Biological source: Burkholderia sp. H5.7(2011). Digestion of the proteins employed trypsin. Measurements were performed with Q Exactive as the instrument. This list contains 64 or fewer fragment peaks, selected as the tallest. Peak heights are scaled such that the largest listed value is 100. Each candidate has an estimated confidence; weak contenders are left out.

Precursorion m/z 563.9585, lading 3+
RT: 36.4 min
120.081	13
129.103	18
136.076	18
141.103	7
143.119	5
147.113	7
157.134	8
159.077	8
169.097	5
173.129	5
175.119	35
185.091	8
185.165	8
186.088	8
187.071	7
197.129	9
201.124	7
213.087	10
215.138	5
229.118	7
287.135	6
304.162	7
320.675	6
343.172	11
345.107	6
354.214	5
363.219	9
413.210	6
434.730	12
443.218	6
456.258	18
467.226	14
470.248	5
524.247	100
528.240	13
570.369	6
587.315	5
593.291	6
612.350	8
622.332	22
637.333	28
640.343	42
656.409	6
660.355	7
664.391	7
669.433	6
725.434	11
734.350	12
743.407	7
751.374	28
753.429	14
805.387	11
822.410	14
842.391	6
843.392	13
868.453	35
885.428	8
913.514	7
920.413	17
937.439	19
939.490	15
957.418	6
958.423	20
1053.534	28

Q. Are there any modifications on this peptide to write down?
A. No modifications to list.

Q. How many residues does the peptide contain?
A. Length: 15 residues.

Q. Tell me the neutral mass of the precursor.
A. 1688.854 Da, obtained as 3 × (m/z − 1.00728).

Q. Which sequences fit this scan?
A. ADRLPSLDANLGYER 99%

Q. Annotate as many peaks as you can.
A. y4 = 524.247, b6 = 640.343, b8 = 868.453, y1 = 175.119, y5 = 637.333, b10 = 1053.534, y6 = 751.374, b6-H2O = 622.332, y8 = 937.439, Imm-Y = 136.076, b4 = 456.258, y8-NH3 = 920.413, b9 = 939.490, b7 = 753.429, y3 = 467.226, y7 = 822.410, y6-NH3 = 734.350, b8++ = 434.730, y7-NH3 = 805.387, a7 = 725.434, b3 = 343.172, a6 = 612.350, internal PS = 185.091, a2 = 159.077, internal AN = 186.088, y2 = 304.162, b2 = 187.071, internal LD = 229.118, internal SL = 201.124, b6++ = 320.675, y2-NH3 = 287.135, internal SL-CO = 173.129, b9++ = 470.248